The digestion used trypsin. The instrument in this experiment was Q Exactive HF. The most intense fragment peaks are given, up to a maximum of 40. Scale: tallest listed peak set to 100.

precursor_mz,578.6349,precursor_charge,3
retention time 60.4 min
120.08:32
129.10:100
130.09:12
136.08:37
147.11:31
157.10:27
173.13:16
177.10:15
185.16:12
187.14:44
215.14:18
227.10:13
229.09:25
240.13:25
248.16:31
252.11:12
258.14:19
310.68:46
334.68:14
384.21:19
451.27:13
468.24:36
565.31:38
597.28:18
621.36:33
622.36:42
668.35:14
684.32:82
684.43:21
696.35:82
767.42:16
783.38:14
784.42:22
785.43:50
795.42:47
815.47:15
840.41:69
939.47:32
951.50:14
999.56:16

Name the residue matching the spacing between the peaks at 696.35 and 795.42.
The step is 99.07; valine (V) has residue mass 99.07 and matches it.

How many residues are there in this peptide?
16 residues.

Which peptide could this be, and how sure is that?
* SLIHNMVVGVSEGYTK (prob. 0.99)

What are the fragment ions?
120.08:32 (?)
129.10:100 (y(1)-H2O)
130.09:12 (y(1)-NH3)
136.08:37 (immonium Y)
147.11:31 (y(1))
157.10:27 (VG internal)
173.13:16 (a(2))
177.10:15 (?)
185.16:12 (?)
187.14:44 (?)
215.14:18 (?)
227.10:13 (?)
229.09:25 (?)
240.13:25 (?)
248.16:31 (y(2))
252.11:12 (HN internal)
258.14:19 (?)
310.68:46 (?)
334.68:14 (?)
384.21:19 (?)
451.27:13 (b(4))
468.24:36 (y(4))
565.31:38 (b(5))
597.28:18 (y(5))
621.36:33 (?)
622.36:42 (?)
668.35:14 (a(6))
684.32:82 (y(6))
684.43:21 (?)
696.35:82 (b(6))
767.42:16 (a(7))
783.38:14 (y(7))
784.42:22 (?)
785.43:50 (?)
795.42:47 (b(7))
815.47:15 (?)
840.41:69 (y(8))
939.47:32 (y(9))
951.50:14 (b(9))
999.56:16 (?)